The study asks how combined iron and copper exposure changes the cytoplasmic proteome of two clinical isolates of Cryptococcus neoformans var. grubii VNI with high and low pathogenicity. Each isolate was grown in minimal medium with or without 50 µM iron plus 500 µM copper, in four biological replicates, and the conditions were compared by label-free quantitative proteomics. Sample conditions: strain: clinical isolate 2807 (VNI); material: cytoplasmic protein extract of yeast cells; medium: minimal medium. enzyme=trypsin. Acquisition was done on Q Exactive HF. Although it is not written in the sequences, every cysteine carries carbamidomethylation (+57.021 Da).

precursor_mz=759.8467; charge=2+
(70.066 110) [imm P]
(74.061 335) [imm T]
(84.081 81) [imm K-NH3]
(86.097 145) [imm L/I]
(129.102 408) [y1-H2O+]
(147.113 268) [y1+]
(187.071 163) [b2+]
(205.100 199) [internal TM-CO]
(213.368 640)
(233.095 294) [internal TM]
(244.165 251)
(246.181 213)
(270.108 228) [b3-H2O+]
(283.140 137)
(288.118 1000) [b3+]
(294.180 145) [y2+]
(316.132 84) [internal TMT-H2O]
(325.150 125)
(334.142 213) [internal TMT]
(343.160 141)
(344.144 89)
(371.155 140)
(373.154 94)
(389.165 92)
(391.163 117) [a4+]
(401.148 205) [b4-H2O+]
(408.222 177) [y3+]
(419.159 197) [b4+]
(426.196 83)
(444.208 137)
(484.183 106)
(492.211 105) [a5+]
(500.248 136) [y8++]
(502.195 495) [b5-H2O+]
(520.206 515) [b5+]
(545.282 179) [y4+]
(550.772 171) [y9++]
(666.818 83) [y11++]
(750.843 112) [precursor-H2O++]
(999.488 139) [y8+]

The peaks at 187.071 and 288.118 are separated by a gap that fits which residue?
Gap: 101.047 | Match: threonine (T) | Residue mass: 101.048

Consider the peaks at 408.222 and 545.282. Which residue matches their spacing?
That is a gap of 137.060, so it matches histidine (H) (residue mass 137.059).

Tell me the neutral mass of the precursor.
The calculation (m/z − 1.00728) × 2 returns 1517.679 Da.

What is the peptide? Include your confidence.
ADTMTPEDLHNFK
Reliability: confident